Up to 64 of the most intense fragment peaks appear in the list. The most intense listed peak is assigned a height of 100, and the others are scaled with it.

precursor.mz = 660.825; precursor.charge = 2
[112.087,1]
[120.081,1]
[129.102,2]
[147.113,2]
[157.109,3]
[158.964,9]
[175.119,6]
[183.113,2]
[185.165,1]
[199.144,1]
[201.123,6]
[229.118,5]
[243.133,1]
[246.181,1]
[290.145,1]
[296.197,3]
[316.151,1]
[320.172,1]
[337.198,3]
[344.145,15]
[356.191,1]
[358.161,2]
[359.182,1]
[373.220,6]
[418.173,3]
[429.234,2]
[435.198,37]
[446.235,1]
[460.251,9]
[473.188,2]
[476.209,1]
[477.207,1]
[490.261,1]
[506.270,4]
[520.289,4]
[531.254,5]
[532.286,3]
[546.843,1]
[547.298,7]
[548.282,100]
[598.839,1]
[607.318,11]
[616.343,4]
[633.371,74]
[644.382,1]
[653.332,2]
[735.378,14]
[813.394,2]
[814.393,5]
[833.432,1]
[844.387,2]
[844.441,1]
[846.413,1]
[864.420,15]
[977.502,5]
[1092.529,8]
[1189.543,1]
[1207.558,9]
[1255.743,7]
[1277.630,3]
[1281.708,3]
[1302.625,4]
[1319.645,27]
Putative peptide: IDDLEQFSPTR, very high, 99%
Molecular formula: C57H89N15O21
Backbone bonds with an ion: 9 of 10
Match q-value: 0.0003
Precursor neutral mass: 1319.635 Da
Residues whose order the peaks leave open: P9-T10
Assigned peaks: 112.087 = imm. R-NH3 | 120.081 = imm. F | 157.109 = y1-H2O | 175.119 = y1 | 201.123 = a2 | 229.118 = b2 | 316.151 = a3 | 344.145 = b3 | 356.191 = y3-NH3 | 358.161 = int. DLE | 373.220 = y3 | 460.251 = y4 | 473.188 = int. DDLE | 607.318 = y5 | 735.378 = y6 | 846.413 = y7-H2O | 864.420 = y7 | 977.502 = y8 | 1092.529 = y9 | 1189.543 = y10-H2O | 1207.558 = y10

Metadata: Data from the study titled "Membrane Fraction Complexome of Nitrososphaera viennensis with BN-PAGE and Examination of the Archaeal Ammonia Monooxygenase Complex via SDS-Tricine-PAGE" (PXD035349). The sample is from Nitrososphaera viennensis EN76. Conditions of this sample: strain: EN76; material: membrane fraction; medium: freshwater medium with ammonium chloride and pyruvate; setting: continuous bioreactor culture; extract: n-dodecyl-beta-D-maltoside solubilised membrane proteins, gel bands. The peptides come from proteins digested with trypsin. The peptides were measured on Q Exactive HF. Fragment peaks have been charge-reduced to 1+ wherever their charge could be determined.